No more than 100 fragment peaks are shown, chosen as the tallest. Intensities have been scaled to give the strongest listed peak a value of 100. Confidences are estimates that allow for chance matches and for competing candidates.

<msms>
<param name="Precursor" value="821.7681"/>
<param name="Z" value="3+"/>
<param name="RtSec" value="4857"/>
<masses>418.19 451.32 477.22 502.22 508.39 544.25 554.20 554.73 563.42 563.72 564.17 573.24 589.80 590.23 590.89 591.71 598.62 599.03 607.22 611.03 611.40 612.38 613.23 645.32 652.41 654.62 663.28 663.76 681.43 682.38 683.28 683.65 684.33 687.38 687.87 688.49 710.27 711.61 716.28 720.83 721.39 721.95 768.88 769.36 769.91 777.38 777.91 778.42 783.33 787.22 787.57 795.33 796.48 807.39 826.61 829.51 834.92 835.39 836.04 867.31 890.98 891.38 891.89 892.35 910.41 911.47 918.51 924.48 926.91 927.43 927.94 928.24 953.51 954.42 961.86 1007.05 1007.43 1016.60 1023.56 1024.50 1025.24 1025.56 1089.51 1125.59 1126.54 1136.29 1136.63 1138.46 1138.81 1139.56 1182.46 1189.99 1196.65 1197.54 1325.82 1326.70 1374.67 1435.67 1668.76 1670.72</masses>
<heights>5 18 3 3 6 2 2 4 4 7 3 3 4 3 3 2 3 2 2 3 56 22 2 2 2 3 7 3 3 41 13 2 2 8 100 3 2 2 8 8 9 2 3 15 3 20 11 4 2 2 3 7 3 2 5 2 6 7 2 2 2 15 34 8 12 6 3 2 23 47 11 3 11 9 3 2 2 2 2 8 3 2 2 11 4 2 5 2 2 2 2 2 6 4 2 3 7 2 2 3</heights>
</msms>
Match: [+304.2071]-LYESGVATAEDIDIAC[+57.0215]K[+304.2071] (very high, 99%)
PTMs: a TMTpro tag on the N-terminus, carbamidomethylation on C16 and a TMTpro tag on K17 | Formula: C95[13C]14H177N21[15N]4O36S | Calculated mass: 2462.2860 Da | Share of listed intensity explained: 46% | Backbone bonds with an ion: 11 of 16 | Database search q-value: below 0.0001
Fragment assignments: b1 at 418.19, y1 at 451.32, y2 at 611.40, y2 13C at 612.38, y3 at 682.38, y3 13C at 683.28, a4 or b12-NH3(2+) at 769.36, b12(2+) or y4-H2O at 777.38, b13(2+) at 834.92, b14(2+) at 891.89, y5 at 910.41, y5 13C at 911.47, b15(2+) at 927.43, b6 at 953.51, b7 at 1024.50, b8 at 1125.59, b8 13C at 1126.54, b9 at 1196.65, b9 13C at 1197.54, b10 at 1325.82, b13 at 1668.76

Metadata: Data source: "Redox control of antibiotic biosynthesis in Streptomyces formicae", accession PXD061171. The biological material was derived from Streptomyces formicae. Conditions of this sample: material: whole-cell biomass; medium: SFM agar; time: 5 days growth. Proteolysis was carried out with trypsin. The spectra come from Orbitrap Eclipse, and fragmentation was by CID. Expect fragment mass errors of up to 0.5 m/z.